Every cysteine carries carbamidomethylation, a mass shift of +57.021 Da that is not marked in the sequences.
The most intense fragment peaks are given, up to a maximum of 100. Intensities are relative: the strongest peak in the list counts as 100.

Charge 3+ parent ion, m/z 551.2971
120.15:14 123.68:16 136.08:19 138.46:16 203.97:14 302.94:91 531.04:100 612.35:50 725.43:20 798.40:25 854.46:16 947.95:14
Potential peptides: {"AIRDGVIEASINHEK": "60%"}
Matched peaks:
| m/z | ion |
|---|---|
| 612.35 | b6 |
| 725.43 | b7 |
| 798.40 | y7 |
| 854.46 | b8 |

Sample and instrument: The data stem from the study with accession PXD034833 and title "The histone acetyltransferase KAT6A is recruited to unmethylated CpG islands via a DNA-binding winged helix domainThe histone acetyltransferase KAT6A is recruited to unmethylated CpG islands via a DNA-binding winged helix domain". The specimen is from Homo sapiens. Sample conditions: strain: HEK293; material: cells; extract: FLAG immunoprecipitation. The protease used was trypsin. Precursors were fragmented using HCD; instrument: Q Exactive HF.